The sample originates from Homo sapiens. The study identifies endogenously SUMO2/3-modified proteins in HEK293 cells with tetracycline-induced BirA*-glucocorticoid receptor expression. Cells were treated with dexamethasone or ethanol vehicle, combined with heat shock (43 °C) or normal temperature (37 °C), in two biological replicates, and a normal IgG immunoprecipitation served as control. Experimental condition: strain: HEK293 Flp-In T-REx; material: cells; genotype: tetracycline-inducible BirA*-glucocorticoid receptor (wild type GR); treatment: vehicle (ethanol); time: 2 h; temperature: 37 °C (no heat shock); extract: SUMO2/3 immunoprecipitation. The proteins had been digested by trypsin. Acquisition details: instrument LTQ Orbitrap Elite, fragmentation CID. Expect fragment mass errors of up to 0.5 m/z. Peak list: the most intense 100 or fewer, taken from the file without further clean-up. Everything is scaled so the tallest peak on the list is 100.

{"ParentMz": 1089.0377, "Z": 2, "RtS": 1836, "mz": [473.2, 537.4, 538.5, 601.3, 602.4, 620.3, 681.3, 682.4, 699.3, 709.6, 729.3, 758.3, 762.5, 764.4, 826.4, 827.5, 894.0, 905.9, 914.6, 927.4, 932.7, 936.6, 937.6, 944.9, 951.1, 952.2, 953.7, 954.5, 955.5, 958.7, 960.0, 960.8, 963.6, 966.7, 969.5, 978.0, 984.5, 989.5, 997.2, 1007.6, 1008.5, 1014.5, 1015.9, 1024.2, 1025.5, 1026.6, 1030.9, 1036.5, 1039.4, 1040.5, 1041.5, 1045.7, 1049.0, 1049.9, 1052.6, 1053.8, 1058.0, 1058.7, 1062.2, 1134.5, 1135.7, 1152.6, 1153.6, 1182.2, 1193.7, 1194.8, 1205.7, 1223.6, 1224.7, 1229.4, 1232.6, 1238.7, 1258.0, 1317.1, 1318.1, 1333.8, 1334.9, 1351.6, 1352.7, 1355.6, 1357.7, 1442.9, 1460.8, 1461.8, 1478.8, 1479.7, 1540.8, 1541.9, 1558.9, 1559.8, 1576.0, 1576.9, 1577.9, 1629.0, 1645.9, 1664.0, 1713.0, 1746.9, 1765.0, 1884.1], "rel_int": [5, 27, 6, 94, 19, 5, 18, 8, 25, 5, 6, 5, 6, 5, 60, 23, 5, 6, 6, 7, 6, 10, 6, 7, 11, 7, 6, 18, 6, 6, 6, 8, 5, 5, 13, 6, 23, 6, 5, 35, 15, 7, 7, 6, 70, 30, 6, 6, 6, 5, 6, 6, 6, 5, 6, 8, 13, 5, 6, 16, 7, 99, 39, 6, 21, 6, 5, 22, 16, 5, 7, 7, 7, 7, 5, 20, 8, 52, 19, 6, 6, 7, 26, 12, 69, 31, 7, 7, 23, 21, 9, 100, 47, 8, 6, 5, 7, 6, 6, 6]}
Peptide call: GAAAAATGQPGTAPAGTPGAPPLAGM[+15.9949] [0.90]
Chemical formula: C92H149N27O32S
Monoisotopic mass: 2176.0583 Da
Backbone bonds with an ion: 10 of 25
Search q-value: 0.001
Protein's organism: Homo sapiens
Precursor neutral mass: 2176.061 Da
Peptide ends: one end was not made by the enzyme
Ions assigned: y6 601.3; y8 729.3; y9 826.4; y10 927.4; y11 984.5; y13 1152.6; y14 1223.6; y17 1478.8; y20 1765.0; b9 699.3; b12 954.5; b13 1025.5; b15 1193.7; b17 1351.6; b20 1576.9; b23 1884.1; y13-H2O 1134.5; y14-H2O 1205.7; y17-H2O 1460.8; y20-H2O 1746.9; b9-H2O 681.3; b12-H2O 936.6; b13-H2O 1007.6; b16-H2O 1232.6; b17-H2O 1333.8; y6 isotope 602.4; y9 isotope 827.5; b12 isotope 955.5; b13 isotope 1026.6; y13-H2O isotope 1135.7; y13 isotope 1153.6; b15 isotope 1194.8; y14 isotope 1224.7; b17-H2O isotope 1334.9; b17 isotope 1352.7; y17-H2O isotope 1461.8; y17 isotope 1479.7; b20 isotope 1577.9